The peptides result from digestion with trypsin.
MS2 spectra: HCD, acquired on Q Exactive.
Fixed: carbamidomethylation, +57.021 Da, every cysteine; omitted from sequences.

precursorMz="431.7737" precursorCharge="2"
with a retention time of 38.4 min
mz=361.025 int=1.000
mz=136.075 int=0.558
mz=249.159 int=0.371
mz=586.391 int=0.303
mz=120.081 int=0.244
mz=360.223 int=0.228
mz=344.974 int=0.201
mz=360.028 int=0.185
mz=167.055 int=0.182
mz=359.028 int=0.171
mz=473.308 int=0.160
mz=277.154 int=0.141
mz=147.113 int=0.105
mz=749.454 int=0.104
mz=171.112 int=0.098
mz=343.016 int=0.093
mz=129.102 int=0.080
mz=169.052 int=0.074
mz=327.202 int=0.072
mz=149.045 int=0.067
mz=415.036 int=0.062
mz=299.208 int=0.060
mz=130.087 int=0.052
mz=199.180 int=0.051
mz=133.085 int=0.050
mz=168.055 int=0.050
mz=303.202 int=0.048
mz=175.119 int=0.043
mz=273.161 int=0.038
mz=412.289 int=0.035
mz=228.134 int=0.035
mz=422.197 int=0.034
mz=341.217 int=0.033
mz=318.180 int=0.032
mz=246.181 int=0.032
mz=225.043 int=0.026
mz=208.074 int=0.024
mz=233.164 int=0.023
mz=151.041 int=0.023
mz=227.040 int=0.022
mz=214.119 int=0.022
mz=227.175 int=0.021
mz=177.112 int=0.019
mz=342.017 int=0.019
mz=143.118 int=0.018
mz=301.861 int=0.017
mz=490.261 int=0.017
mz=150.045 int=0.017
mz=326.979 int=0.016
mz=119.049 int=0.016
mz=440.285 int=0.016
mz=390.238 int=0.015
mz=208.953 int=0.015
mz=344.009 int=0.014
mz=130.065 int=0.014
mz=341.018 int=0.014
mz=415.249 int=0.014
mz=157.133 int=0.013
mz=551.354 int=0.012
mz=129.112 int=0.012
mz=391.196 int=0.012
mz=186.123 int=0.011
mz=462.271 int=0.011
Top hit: LYLIGGVK (confident, 99%)
Chemical formula: C42H71N9O10 | Calculated monoisotopic mass: 861.5324 Da | Error: +0.5 ppm | Bond coverage: 7 of 7 | Neutral mass: 861.533 Da
Fragment ions: 147.113 y1 | 246.181 y2 | 303.202 y3 | 360.223 y4 | 473.308 y5 | 586.391 y6 | 749.454 y7 | 277.154 b2 | 390.238 b3 | 129.102 y1-H2O | 130.087 y1-NH3 | 249.159 a2 | 214.119 int. GGV | 228.134 int. IGG | 327.202 int. IGGV | 341.217 int. LIGG | 136.075 imm Y